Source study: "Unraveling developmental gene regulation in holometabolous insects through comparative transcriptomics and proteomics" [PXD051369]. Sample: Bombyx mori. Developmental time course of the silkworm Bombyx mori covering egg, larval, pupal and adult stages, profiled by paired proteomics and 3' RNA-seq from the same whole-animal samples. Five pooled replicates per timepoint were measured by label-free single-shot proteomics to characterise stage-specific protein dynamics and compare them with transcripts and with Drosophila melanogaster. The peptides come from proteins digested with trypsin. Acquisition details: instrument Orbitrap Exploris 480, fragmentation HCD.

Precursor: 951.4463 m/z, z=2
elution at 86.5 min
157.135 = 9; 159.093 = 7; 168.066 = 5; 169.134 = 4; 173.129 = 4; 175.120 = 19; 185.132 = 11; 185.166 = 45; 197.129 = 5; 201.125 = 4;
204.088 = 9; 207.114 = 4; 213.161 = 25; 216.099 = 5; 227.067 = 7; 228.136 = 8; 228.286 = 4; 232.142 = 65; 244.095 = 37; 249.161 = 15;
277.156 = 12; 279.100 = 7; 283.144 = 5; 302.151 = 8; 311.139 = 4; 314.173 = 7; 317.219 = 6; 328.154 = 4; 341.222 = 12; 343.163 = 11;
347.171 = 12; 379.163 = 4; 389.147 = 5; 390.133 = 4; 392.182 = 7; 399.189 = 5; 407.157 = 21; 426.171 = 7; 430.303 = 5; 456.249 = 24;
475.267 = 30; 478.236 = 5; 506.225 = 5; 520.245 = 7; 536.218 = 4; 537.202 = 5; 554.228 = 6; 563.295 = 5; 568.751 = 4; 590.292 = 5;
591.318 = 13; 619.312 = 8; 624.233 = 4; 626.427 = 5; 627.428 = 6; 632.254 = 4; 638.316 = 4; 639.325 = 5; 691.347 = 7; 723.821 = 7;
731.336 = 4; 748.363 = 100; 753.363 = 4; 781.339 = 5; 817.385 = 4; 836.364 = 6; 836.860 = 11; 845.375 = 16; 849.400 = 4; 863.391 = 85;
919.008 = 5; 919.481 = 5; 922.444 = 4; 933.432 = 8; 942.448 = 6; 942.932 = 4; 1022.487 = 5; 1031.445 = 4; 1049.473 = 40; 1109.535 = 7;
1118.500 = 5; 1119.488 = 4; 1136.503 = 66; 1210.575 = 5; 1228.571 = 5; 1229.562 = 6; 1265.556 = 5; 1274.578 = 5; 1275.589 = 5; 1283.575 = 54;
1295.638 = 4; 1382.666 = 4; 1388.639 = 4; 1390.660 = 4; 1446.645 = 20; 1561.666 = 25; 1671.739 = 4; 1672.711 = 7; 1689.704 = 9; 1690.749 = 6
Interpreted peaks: 175.12 [y1 +R]; 232.14 [y2 +G]; 347.17 [y3 +D]; 475.27 [y4 +K]; 590.29 [y5 +D]; 691.35 [y6 +T]; 748.36 [y7 +G]; 863.39 [y8 +N[Deamidated]]; 1049.47 [y9 +W]; 1136.50 [y10 +S]; 568.75 [y10^2+]; 1283.58 [y11 +F]; 1446.65 [y12 +Y]; 723.82 [y12^2+]; 1561.67 [y13 +D]; 781.34 [y13^2+]; 1689.70 [y14 +Q]; 845.38 [y14^2+]; 213.16 [b2 +LV]; 341.22 [b3 +Q]; 456.25 [b4 +D]; 619.31 [b5 +Y]; 731.34 [y7-NH3]; 1118.50 [y10-H2O]; 1119.49 [y10-NH3]; 1265.56 [y11-H2O]; 1672.71 [y14-NH3]; 836.36 [y14-H2O^2+]; 836.86 [y14-NH3^2+]; 185.17 [a2]; 591.32 [a5]; 942.45 [p-H2O^2+]; 942.93 [p-NH3^2+]; 216.10 [QD-CO internal]; 228.14 [VQ internal]; 244.10 [QD internal]; 279.10 [DY internal]; 283.14 [YF-CO internal]; 311.14 [YF internal]; 343.16 [VQD internal]; 389.15 [SWN[Deamidated] internal]; 407.16 [QDY internal]; 426.17 [DYF internal]; 506.23 [VQDY internal]; 536.22 [FSWN[Deamidated] internal]; 554.23 [QDYF internal]; 159.09 [immonium W]
Proposed peptide: LVQDYFSWN[Deamidated]GTDKDGR (prob. 99%)
Backbone bonds with an ion: 14 of 15 | Observed mass: 1900.878 Da | Order taken from the database: L1-V2